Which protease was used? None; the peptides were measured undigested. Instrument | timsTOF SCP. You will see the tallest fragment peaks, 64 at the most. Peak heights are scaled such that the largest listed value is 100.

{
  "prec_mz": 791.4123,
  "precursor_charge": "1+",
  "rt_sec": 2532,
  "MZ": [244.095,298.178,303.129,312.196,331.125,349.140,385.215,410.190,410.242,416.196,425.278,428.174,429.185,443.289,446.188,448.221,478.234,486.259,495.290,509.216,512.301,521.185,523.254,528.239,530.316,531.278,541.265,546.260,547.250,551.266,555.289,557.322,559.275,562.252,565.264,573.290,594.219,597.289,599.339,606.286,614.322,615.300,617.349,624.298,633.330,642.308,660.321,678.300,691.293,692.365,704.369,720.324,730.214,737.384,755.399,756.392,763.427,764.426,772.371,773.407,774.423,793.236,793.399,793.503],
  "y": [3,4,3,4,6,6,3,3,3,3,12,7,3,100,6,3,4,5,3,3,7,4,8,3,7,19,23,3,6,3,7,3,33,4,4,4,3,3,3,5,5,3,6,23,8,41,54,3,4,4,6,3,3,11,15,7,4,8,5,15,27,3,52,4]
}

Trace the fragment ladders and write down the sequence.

The precursor is at m/z 791.4123, its charge is 1+, and its neutral mass is 790.405 Da.

y ladder, starting at 19.018 for water plus a proton, read from the C-terminus:
y(n) 443.289: +424.271 = a gap of unknown composition
y(n) 530.316: +87.027 = S
y(n) 617.349: +87.033 = S
y(n) 704.369: +87.020 = S
Mass difference, last y ion to MH+: 87.04 = S

b series, reading in from the N-terminus, initial value a proton (1.007):
b(n) 349.140: +348.133 = a gap of unknown composition
b(n) 446.188: +97.048 = P
b(n) 559.275: +113.087 = L/I
b(n) 660.321: +101.046 = T
(MH+ - H2O) less the final b ion: 113.08 = L/I

Assigned peptide SSSSPLTL, theoretical mass 790.407 Da. These steps cannot tell L from I.

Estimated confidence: 99%
Explained peaks:
mz,ion
298.178,internal-SPL
312.196,internal-PLT
331.125,b4-H2O
349.140,b4
385.215,internal-SSPL
425.278,y4-H2O
428.174,b5-H2O
429.185,b5-H2O isotope
443.289,y4
446.188,b5
512.301,y5-H2O
530.316,y5
531.278,a6
541.265,b6-H2O
559.275,b6
599.339,y6-H2O
617.349,y6
642.308,b7-H2O
660.321,b7
704.369,y7
773.407,parent-H2O